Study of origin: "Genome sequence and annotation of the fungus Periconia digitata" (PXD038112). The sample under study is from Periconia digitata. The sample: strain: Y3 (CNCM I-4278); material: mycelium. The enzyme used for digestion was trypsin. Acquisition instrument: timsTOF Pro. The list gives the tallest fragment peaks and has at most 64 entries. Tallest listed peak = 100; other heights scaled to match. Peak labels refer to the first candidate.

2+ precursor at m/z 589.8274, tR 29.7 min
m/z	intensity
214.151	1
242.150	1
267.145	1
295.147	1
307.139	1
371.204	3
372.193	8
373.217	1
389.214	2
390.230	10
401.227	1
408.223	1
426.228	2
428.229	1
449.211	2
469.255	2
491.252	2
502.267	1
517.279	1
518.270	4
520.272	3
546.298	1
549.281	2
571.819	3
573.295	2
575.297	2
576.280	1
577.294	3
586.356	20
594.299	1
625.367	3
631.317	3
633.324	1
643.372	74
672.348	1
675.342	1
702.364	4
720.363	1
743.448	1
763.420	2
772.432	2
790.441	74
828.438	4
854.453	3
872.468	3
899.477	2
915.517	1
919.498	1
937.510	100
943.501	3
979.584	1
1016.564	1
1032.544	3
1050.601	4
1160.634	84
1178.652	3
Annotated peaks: y4 (390.230), y6 (586.356), y7 (643.372), y8 (790.441), y9 (937.510), y9^2+ (469.255), y10 (1050.601), b2 (242.150), b3 (389.214), b10 (1032.544), y7-18 (625.367), y8-18 (772.432), y9-18 (919.498), y10-17^2+ (517.279), b3-18 (371.204), b3-17 (372.193), b4-18 (518.270), b5-18 (575.297), b5-17 (576.280), b6-18 (672.348), b8-18 (872.468), b9-18 (943.501), a2 (214.151), precursor (1178.652), int. IFF (408.223)
Likeliest peptide: QIFFGPVTAAK (almost certain, 99%)
PTMs: none; Molecular formula: C57H87N13O14; Calculated mass: 1177.6495 Da; Backbone bonds with an ion: 7 of 10; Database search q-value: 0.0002; Taxon: Periconia digitata; Measured neutral mass: 1177.640 Da